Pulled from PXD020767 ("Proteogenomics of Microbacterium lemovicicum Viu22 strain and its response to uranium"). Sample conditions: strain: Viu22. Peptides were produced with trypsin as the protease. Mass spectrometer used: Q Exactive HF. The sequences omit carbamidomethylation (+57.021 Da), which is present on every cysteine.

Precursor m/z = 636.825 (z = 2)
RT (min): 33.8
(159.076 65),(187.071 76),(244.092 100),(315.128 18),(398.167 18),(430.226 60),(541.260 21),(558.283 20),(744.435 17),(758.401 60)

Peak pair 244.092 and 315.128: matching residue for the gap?
The residue matching the gap of 71.036 is alanine (A), residue mass 71.037.

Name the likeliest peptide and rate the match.
* DAGATVTVQGPEK 99%

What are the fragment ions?
- b3, 244.092
- b2, 187.071
- a2, 159.076
- y4, 430.226
- y7, 758.401
- y5-NH3, 541.260
- y5, 558.283
- b4, 315.128
- b5-H2O, 398.167

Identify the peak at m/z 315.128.
m/z 315.128 is due to b4, that is, the first 4 residues (DAGA), charge 1+.

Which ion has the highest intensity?
Assignment for m/z 244.092: b3, i.e. the first 3 residues (DAG), charge 1+.